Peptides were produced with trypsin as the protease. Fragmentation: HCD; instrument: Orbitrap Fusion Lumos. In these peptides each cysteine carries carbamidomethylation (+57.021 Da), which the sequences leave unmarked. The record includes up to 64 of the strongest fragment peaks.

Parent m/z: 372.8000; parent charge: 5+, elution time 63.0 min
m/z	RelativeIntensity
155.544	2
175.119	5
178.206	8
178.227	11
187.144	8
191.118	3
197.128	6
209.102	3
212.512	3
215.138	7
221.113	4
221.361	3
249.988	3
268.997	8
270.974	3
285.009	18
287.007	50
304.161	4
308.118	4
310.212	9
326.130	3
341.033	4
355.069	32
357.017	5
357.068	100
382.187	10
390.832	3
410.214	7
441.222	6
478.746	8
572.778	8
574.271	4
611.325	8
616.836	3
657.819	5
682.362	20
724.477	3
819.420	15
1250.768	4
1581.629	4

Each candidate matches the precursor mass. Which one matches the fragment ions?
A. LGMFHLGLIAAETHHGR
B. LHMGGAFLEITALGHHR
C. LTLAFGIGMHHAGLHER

Select C (LTLAFGIGMHHAGLHER).

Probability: 99%
Assigned peaks:
682.362: y6
819.420: y7
382.187: y10^3+
310.212: b3-H2O
187.144: a2
572.778: y10^2+
478.746: y8^2+
611.325: y5
215.138: b2
410.214: y7^2+
197.128: b2-H2O
441.222: y3
657.819: y12^2+
175.119: y1
221.113: y3^2+
304.161: y2
326.130: int. GMH